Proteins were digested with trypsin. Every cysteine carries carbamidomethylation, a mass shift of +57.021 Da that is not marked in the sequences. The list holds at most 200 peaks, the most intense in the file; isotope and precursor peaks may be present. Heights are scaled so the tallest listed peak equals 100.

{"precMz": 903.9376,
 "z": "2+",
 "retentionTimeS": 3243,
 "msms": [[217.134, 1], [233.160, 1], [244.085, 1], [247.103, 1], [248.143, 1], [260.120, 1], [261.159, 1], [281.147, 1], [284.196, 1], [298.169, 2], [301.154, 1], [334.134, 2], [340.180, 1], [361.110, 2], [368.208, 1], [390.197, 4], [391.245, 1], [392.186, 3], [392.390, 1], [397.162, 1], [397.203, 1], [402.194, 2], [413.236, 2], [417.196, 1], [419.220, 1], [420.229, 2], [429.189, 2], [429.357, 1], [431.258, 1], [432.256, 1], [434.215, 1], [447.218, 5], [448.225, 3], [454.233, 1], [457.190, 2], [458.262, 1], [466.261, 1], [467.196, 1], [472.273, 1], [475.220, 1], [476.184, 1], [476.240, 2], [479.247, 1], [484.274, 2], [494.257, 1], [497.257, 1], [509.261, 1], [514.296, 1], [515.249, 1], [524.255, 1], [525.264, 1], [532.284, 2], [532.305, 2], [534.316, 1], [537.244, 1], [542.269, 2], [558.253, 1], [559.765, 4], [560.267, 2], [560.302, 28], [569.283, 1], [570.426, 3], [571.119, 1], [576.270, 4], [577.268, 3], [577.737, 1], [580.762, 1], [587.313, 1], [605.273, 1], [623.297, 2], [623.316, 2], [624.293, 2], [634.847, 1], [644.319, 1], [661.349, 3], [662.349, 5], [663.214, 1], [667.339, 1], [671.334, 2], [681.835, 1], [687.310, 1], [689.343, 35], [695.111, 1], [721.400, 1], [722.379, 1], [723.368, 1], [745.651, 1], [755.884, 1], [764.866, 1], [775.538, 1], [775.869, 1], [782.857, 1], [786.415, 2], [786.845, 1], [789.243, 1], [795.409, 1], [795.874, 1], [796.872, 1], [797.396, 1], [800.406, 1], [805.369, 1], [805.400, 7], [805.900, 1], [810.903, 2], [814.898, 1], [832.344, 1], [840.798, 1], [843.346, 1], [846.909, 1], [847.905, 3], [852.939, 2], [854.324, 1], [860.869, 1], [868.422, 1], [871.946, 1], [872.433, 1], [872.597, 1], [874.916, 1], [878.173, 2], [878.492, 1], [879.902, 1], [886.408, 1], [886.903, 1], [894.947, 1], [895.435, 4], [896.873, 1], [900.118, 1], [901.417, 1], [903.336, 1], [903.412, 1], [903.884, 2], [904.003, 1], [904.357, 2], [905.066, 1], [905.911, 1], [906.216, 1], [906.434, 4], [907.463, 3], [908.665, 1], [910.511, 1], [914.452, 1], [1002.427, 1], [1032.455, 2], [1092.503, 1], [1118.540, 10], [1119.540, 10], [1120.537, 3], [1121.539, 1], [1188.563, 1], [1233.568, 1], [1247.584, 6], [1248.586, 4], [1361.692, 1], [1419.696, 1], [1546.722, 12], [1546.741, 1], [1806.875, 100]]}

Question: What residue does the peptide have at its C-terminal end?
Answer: K, that is, lysine.

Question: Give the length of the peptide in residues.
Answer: The peptide has 16 residues.

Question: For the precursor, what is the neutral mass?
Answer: The value is 1805.861 Da, the product of (m/z − 1.00728) and 2.

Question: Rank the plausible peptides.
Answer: LFEGIEPDPSVETVM(ox)K (99%)

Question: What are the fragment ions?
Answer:
| m/z | ion |
|---|---|
| 233.160 | a2+ |
| 261.159 | b2+ |
| 390.197 | b3+ |
| 397.203 | internal-GIEP |
| 417.196 | internal-SVET |
| 447.218 | b4+ |
| 448.225 | b4+ isotope |
| 494.257 | y4+ |
| 559.765 | y10++ |
| 560.267 | y10++ isotope |
| 560.302 | b5+ |
| 623.316 | y5+ |
| 624.293 | y11++ |
| 661.349 | a6+ |
| 671.334 | b6-H2O+ |
| 689.343 | b6+ |
| 722.379 | y6+ |
| 764.866 | y14-H2O++ |
| 786.415 | b7+ |
| 871.946 | prec-CH4SO++ |
| 894.947 | prec-H2O++ |
| 895.435 | prec-NH3++ |
| 901.417 | b8+ |
| 1118.540 | y10+ |
| 1119.540 | y10+ isotope |
| 1120.537 | y10+ 2nd isotope |
| 1121.539 | y10+ 3rd isotope |
| 1247.584 | y11+ |
| 1248.586 | y11+ isotope |
| 1546.722 | y14+ |
| 1806.875 | prec+ |

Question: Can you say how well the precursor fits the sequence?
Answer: The calculated m/z is 903.9451, so the error is -8.3 ppm.

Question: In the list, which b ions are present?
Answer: b2, b3, b4, b5, b6, b7 and b8.

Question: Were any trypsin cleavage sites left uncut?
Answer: It has none.